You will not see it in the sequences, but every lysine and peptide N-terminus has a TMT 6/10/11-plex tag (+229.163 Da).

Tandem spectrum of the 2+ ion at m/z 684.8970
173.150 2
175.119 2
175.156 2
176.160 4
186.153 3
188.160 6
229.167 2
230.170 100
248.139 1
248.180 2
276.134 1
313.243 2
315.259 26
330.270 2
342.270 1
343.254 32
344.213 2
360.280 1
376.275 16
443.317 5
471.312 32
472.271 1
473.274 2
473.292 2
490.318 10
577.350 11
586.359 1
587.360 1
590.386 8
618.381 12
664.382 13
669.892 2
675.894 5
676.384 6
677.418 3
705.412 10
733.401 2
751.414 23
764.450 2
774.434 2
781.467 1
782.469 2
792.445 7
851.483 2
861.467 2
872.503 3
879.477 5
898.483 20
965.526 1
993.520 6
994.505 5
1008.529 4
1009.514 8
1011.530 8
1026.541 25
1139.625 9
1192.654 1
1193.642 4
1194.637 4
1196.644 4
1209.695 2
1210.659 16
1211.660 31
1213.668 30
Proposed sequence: IQFSSSNK, probability 99%
Mods: only the fixed ones
Chemical formula: C55[13C]8H103N13[15N]2O18
Calculated mass: 1367.7815 Da
Precursor mass error: -1.5 ppm
Bonds covered: 7 of 7
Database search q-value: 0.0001
Marked peaks:
173.150 2 ?
175.119 2 ?
175.156 2 ?
176.160 4 ?
186.153 3 ?
188.160 6 ?
229.167 2 ?
230.170 100 intact tag
248.139 1 internal-QF-CO
248.180 2 ?
276.134 1 internal-QF
313.243 2 ?
315.259 26 a1
330.270 2 ?
342.270 1 ?
343.254 32 b1
344.213 2 ?
360.280 1 ?
376.275 16 y1
443.317 5 a2
471.312 32 b2
472.271 1 ?
473.274 2 ?
473.292 2 y2-NH3
490.318 10 y2
577.350 11 y3
586.359 1 ?
587.360 1 ?
590.386 8 a3
618.381 12 b3
664.382 13 y4
669.892 2 ?
675.894 5 parent-H2O 2+
676.384 6 parent-NH3 2+
677.418 3 a4
705.412 10 b4
733.401 2 y5-H2O
751.414 23 y5
764.450 2 a5
774.434 2 b5-H2O
781.467 1 ?
782.469 2 ?
792.445 7 b5
851.483 2 a6
861.467 2 b6-H2O
872.503 3 ?
879.477 5 b6
898.483 20 y6
965.526 1 a7
993.520 6 b7
994.505 5 ?
1008.529 4 y7-H2O
1009.514 8 y7-NH3
1011.530 8 ?
1026.541 25 y7
1139.625 9 ?
1192.654 1 ?
1193.642 4 ?
1194.637 4 ?
1196.644 4 ?
1209.695 2 ?
1210.659 16 ?
1211.660 31 ?
1213.668 30 ?

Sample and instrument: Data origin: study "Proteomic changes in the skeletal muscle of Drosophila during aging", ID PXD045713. The sample under study is from Drosophila melanogaster. The digestion used trypsin. Run on Orbitrap Fusion, fragmented with HCD.